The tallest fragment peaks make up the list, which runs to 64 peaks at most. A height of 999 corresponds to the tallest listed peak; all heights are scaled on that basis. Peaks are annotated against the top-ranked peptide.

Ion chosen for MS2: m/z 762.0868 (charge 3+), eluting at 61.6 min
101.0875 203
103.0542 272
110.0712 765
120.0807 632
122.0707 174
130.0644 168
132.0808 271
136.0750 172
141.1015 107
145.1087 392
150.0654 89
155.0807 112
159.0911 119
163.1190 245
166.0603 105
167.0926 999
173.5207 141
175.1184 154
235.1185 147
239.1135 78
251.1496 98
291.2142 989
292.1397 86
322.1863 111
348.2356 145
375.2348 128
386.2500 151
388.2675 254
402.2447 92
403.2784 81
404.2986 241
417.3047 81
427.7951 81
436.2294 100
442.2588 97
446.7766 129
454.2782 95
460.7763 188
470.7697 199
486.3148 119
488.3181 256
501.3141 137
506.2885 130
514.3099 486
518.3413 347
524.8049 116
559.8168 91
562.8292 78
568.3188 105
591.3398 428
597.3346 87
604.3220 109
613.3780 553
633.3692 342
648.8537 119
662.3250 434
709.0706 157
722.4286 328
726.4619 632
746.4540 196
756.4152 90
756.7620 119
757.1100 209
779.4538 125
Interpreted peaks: 110.0712 -> imm(H) | 145.1087 -> intact tag | 175.1184 -> y1+ | 375.2348 -> y3+ | 386.2500 -> b2+ | 436.2294 -> internal-LH(cam)AG | 460.7763 -> b6++ | 486.3148 -> a3+ | 488.3181 -> y4+ | 514.3099 -> b3+ | 524.8049 -> b8++ | 568.3188 -> b9++ | 613.3780 -> b4+ | 722.4286 -> y6+ | 726.4619 -> b5+ | 756.4152 -> precursor-NH3+++
Leading candidate: (itraq4)-LQQVLH(cam)AGSGPC(cam)LPHLLSR, probability 85%
Modified residues: an iTRAQ 4-plex tag on the N-terminus, carbamidomethylation on H6 and carbamidomethylation on C12; Chemical formula: C97[13C]3H166N31[15N]O27S; Monoisotopic mass: 2283.2392 Da; Precursor error: -0.3 ppm; Cleavages seen: 11 of 18; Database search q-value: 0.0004; Protein's organism: Homo sapiens; Observed mass: 2283.239 Da; Residues whose order the peaks leave open: L1-Q2, A7-G8, G10-L13, P14-H15, L17-S18

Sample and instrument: The specimen is from Homo sapiens. Sample details: material: brain vessel tissue; groups in itraq mix: control and three intracranial aneurysm subgroups (pooled). Peptides were generated by digestion with trypsin. The peptide ions were fragmented by HCD; the mass spectrometer was LTQ Orbitrap.